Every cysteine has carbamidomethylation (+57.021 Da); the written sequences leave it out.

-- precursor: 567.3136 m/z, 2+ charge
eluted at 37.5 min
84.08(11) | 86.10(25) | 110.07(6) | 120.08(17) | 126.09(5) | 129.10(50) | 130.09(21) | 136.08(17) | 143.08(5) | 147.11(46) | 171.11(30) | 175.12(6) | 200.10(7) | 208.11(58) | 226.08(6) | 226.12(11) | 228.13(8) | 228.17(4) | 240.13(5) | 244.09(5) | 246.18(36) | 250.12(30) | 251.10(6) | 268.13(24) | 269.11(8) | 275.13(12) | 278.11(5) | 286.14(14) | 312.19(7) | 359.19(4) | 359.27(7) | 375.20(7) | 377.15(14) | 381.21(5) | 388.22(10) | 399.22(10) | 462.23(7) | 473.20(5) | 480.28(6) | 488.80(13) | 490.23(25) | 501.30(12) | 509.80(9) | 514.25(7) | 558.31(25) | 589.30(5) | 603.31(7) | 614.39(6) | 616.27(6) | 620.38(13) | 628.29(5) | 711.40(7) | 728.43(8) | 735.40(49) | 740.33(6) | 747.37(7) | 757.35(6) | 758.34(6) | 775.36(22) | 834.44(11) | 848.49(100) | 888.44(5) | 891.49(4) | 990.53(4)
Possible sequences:
* [+42.0106]-DKLDNFIVK, 85%
Modified residues: acetylation on the N-terminus; Monoisotopic mass: 1132.6128 Da; Error: -0.2 ppm; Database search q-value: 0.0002; Order not fixed by the main ion series: none
Annotation: 84.08 -> immonium K-NH3; 86.10 -> immonium L/I; 120.08 -> immonium F; 129.10 -> y1-H2O; 130.09 -> y1-NH3; 147.11 -> y1; 228.17 -> y2-H2O; 246.18 -> y2; 268.13 -> b2-H2O; 269.11 -> b2-NH3; 286.14 -> b2; 359.27 -> y3; 375.20 -> int. NFI; 377.15 -> int. DNF; 381.21 -> b3-H2O; 399.22 -> b3; 480.28 -> y8-NH3++; 488.80 -> y8++; 490.23 -> int. LDNF; 514.25 -> b4; 558.31 -> precursor-H2O++; 620.38 -> y5; 628.29 -> b5; 735.40 -> y6; 747.37 -> a6; 757.35 -> b6-H2O; 758.34 -> b6-NH3; 775.36 -> b6; 848.49 -> y7; 888.44 -> b7

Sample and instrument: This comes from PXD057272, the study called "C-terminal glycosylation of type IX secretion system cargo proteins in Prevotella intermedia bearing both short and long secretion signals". This one is from Prevotella intermedia ATCC 25611 = DSM 20706. Conditions of this sample: strain: ATCC 25611; medium: brain-heart infusion and tryptic soy broth with hemin, vitamin K and cysteine; time: 24 h growth. For digestion, trypsin was used. Instrument: Orbitrap Fusion Lumos.